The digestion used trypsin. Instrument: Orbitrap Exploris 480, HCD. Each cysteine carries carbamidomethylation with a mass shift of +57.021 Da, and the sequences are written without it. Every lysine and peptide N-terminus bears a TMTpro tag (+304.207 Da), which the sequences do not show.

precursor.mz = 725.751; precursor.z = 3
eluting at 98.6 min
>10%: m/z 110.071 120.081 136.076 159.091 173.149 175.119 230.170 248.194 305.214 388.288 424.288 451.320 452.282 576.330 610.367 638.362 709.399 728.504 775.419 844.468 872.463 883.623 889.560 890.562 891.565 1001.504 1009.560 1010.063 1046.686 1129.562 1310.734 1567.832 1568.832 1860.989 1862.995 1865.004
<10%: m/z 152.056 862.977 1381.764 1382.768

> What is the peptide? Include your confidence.
FWAYEQYKK, 99%

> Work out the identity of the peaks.
451.320 (y1) | 883.623 (y2) | 1046.686 (y3) | 452.282 (b1) | 638.362 (b2) | 709.399 (b3) | 872.463 (b4) | 1001.504 (b5) | 1129.562 (b6) | 424.288 (a1) | 610.367 (a2) | 844.468 (a4) | 120.081 (Imm-F) | 136.076 (Imm-Y) | 159.091 (Imm-W) | 305.214 (cleaved tag)

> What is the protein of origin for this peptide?
Mitochondrial adenyl nucleotide antiporter SLC25A24 (SLC25A24, Q6NUK1), residues 269 to 277.

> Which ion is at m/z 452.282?
The peak at m/z 452.282 is the ion b1, which here means the first residue (F), charge 1+.

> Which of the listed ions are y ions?
y1, y2 and y3.

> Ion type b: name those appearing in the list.
b1, b2, b3, b4, b5 and b6.